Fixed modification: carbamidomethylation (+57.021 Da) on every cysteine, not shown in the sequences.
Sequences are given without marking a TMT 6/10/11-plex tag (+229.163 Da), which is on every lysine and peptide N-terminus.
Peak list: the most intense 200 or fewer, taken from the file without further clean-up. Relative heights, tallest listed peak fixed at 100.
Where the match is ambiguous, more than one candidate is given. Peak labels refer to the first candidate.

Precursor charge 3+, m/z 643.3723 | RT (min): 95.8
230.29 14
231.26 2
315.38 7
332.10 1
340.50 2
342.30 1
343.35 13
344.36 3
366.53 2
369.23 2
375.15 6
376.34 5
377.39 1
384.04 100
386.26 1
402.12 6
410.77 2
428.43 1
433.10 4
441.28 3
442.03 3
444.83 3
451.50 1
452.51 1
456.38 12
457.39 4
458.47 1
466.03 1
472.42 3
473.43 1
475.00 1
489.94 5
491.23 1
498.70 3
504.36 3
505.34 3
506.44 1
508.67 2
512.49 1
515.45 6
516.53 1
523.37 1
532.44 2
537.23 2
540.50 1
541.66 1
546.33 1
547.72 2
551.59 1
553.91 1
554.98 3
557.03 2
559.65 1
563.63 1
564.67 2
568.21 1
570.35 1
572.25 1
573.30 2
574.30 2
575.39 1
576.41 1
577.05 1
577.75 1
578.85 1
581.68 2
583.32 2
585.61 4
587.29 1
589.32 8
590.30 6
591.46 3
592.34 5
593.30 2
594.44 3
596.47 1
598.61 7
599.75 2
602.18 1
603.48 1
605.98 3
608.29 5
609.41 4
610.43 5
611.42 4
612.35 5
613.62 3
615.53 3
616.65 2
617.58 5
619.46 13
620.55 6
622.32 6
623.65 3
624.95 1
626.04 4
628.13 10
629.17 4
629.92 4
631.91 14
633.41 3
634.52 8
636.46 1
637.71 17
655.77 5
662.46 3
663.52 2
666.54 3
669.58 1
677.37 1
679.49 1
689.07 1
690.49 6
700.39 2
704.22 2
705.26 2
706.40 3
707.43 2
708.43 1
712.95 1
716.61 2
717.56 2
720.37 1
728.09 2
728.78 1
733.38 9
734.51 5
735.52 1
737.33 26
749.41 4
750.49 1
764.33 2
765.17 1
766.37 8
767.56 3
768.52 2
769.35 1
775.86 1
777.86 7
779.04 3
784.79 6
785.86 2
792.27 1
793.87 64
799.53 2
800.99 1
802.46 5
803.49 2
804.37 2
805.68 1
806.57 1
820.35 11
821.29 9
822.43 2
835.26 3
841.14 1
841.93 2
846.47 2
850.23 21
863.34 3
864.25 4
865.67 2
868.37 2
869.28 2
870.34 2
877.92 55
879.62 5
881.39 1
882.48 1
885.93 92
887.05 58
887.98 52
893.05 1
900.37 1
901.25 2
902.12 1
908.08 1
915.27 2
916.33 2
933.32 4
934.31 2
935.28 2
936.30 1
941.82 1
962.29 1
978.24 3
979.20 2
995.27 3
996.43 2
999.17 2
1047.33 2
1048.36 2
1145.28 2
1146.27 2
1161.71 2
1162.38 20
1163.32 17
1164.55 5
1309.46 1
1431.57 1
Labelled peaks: y4 at 766.37, y4++ at 384.04, y7++ +LND at 554.98, y10++ +YNS at 737.33, y11++ +L at 793.87, b1 +I at 343.35, b2 +L at 456.38, b3 +Y at 619.46, b4 +N at 733.38, b5 +S at 820.35, b8 +LND at 1162.38, b11++ +SFK at 877.92, parent-H2O+++ at 637.71, b2 iso1 at 457.39, b3 iso1 at 620.55, y4 iso1 at 767.56, b8 iso1 at 1163.32
Suggested sequence: ILYNSLNDSFKR
Match confidence: 99%
Other possibilities: n/a
Modifications: only the fixed ones | Chemical formula: C82[13C]8H144N20[15N]2O24 | Precursor mass error: +0.9 ppm | Explained intensity: 35% | Cleavages seen: 7 of 11 | Protein: S1 RNA-binding domain-containing protein 1 (SRBD1, Q8N5C6) | Position in protein: 484-495 | Protein's organism: Homo sapiens | Neutral mass: 1927.095 Da | Residues the ladder does not order: L6-D8, S9-K11

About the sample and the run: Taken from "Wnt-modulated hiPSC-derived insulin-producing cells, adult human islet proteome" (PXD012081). Sample species: Homo sapiens. Sample details: run type: fraction series; material: hiPSC-derived pancreatic endocrine cells and adult pancreatic islets (mixed in TMT pool); extract: basic pH reversed-phase peptide fraction. Digestion was done with trypsin. Measured on Orbitrap Fusion (CID). Fragment m/z values are accurate only to about 0.5.